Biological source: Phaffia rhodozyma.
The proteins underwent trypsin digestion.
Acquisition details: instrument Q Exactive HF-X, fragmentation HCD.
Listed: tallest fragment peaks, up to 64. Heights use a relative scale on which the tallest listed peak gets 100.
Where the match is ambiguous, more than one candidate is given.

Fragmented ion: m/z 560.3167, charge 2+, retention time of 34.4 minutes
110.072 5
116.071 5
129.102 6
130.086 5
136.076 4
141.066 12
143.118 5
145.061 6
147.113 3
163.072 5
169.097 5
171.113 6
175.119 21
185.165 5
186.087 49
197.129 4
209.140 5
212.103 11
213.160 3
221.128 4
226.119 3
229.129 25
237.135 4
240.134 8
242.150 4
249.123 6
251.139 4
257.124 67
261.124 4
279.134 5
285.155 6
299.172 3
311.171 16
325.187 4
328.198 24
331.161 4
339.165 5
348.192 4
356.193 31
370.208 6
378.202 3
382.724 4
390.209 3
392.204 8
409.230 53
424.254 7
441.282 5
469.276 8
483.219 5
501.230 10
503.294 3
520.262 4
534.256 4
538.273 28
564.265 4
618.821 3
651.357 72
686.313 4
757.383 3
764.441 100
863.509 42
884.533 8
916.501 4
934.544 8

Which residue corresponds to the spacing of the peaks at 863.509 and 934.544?
The interval measures 71.035 and matches alanine (A), residue mass 71.037.

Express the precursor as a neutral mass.
By the relation M = (m/z − 1.00728) × 2, M is 1118.619 Da.

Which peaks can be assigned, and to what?
y(1) (175.12) | y(3) (409.23) | y(4) (538.27) | y(5) (651.36) | y(6) (764.44) | y(6)^2+ (382.72) | y(7) (863.51) | y(8) (934.54) | y(9)^2+ (503.29) | b(3) (186.09) | b(4) (257.12) | b(5) (356.19) | b(6) (469.28) | y(3)-NH3 (392.20) | y(4)-H2O (520.26) | a(4) (229.13) | a(5) (328.20) | a(6) (441.28) | int AV-CO (143.12) | int AV (171.11) | int VI-CO (185.17) | int VI (213.16) | int AAV (242.15) | int GAAV (299.17) | H immonium (110.07)

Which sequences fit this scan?
GGAAVILEPHR
Conf.: secure, 99%
Other candidates: none in contention

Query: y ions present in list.
y1, y3, y4, y5, y6, y7, y8 and y9.

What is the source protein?
rRNA 2'-O-methyltransferase fibrillarin (A0A0F7SJM5), residues 85 to 95.